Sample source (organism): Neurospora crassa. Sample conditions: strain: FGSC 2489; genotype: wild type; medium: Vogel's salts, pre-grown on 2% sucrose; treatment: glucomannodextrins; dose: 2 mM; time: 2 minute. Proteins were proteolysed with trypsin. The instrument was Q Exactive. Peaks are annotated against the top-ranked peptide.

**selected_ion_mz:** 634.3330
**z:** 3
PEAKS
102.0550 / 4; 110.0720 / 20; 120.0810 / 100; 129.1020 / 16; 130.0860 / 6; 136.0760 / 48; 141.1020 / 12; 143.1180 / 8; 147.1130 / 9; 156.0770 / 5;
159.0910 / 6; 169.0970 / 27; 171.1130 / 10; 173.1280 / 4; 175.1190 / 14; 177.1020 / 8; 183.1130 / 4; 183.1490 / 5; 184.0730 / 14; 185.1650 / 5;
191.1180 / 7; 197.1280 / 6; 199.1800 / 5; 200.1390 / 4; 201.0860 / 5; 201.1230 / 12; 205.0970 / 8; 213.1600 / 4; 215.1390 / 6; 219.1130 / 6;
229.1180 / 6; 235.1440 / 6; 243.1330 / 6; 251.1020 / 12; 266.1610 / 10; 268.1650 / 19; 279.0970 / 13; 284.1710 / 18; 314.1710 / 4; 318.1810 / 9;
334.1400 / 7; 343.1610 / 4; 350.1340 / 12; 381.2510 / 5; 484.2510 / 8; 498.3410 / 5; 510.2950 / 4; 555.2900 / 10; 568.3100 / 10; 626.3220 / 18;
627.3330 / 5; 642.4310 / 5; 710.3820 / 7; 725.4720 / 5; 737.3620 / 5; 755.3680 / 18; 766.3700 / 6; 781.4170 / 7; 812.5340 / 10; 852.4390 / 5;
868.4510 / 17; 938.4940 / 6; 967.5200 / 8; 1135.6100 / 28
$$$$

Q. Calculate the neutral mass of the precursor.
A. Subtract 1.00728 from the m/z and multiply the result by 3: 1899.977 Da.

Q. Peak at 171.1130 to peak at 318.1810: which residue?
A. That is a gap of 147.0680, so it matches phenylalanine (F) (residue mass 147.0684).

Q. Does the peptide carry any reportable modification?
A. Negative.

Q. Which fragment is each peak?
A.
102.0550: immonium E
110.0720: immonium H
120.0810: immonium F
129.1020: y1-H2O
130.0860: y1-NH3
136.0760: immonium Y
141.1020: PA-CO internal
143.1180: a2
147.1130: y1
169.0970: PA internal
171.1130: b2
177.1020: GF-CO internal
185.1650: VL-CO internal
191.1180: FA-CO internal
197.1280: VP internal
201.0860: EA internal
205.0970: GF internal
213.1600: VL internal
215.1390: LE-CO internal
219.1130: FA internal
243.1330: LE internal
251.1020: DY-CO internal
266.1610: y2-H2O
268.1650: VPA internal
279.0970: DY internal
284.1710: y2
314.1710: LEA internal
318.1810: b3
334.1400: FAD internal
343.1610: EAAA internal
350.1340: ADY internal
381.2510: PAVL internal
484.2510: y4
510.2950: PAVLE internal
555.2900: y5
568.3100: y11(2+)
626.3220: y6
737.3620: y7-H2O
755.3680: y7
766.3700: b7
868.4510: y8
967.5200: y9
1135.6100: y11

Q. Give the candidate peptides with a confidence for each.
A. {"LGFADYVPAVLEAAAEHK": "99%"}

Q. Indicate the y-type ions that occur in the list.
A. y1, y2, y4, y5, y6, y7, y8, y9 and y11.